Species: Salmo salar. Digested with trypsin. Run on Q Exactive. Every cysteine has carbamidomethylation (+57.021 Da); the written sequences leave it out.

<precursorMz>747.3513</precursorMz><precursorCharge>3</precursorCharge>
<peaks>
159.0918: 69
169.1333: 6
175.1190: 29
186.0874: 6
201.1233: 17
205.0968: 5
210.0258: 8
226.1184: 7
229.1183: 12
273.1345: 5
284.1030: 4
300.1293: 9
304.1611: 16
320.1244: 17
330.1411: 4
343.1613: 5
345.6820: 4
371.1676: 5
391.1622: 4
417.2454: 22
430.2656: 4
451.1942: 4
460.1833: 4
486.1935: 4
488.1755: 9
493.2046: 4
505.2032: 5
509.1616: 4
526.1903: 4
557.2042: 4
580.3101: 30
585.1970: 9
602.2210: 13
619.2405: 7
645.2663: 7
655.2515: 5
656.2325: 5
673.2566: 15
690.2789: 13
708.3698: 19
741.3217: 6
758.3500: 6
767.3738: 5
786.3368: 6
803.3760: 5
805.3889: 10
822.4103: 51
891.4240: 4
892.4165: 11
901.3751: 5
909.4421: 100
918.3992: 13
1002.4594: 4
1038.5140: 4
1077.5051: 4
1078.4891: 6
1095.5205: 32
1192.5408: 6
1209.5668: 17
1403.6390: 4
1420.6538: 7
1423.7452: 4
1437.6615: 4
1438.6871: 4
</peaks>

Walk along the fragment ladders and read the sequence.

From precursor m/z 747.3513 and charge 3+, the neutral mass comes to 2239.032 Da.

y ladder, starting at 19.018 for water plus a proton, read from the C-terminus:
y1 175.1190: +156.1012 = R
y2 304.1611: +129.0421 = E
y3 417.2454: +113.0843 = L/I
y4 580.3101: +163.0647 = Y
y5 708.3698: +128.0597 = Q
y6 822.4103: +114.0405 = N
y7 909.4421: +87.0318 = S
y8 1095.5205: +186.0784 = W
y9 1209.5668: +114.0463 = N
y11 1437.6615: +228.0947 = perhaps D + L/I, or E + V, or M + P, or N + N (order unknown)
Going from the last y ion to the whole peptide (MH+): 802.38 = a gap, left open

Take a proton (1.007) as the start and read the b series from the N-terminus:
b2 205.0968: +204.0895 = perhaps F + G (order unknown)
b3 320.1244: +115.0276 = D
b4 391.1622: +71.0378 = A
b5 505.2032: +114.0410 = N
b6 619.2405: +114.0373 = N
b7 690.2789: +71.0384 = A
b8 803.3760: +113.0971 = L/I
b9 918.3992: +115.0232 = D

Joining the ladders at b 918.3992 and y 1209.5668: 113.08 = L/I

The steps fix <gap 204.0895>DANNALDLNWSNQYLER, where a mass stands for residues that they leave open. Leu and Ile weigh the same, so both are written L.

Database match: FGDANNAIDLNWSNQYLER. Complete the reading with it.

- FG: calculated 204.090, observed 204.0895
Calculated mass 2239.029 Da; observed 2239.032 Da.

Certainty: confident
Assigned peaks: imm(W) = 159.0918, y1+ = 175.1190, int. AN = 186.0874, int. ID-CO = 201.1233, b2+ = 205.0968, int. ID = 229.1183, int. ANN = 300.1293, y2+ = 304.1611, b3+ = 320.1244, int. SNQ = 330.1411, int. DLN = 343.1613, y5-H2O++ = 345.6820, int. ANNA = 371.1676, b4+ = 391.1622, y3+ = 417.2454, b5-NH3+ = 488.1755, int. SNQY = 493.2046, b5+ = 505.2032, y4+ = 580.3101, b6-NH3+ = 602.2210, b6+ = 619.2405, b7-NH3+ = 673.2566, b7+ = 690.2789, y5+ = 708.3698, y12-NH3++ = 767.3738, b8-NH3+ = 786.3368, b8+ = 803.3760, y6-NH3+ = 805.3889, y6+ = 822.4103, y7-H2O+ = 891.4240, y7-NH3+ = 892.4165, b9-NH3+ = 901.3751, y7+ = 909.4421, b9+ = 918.3992, y8-H2O+ = 1077.5051, y8-NH3+ = 1078.4891, y8+ = 1095.5205, y9-NH3+ = 1192.5408, y9+ = 1209.5668, y11-NH3+ = 1420.6538, y11+ = 1437.6615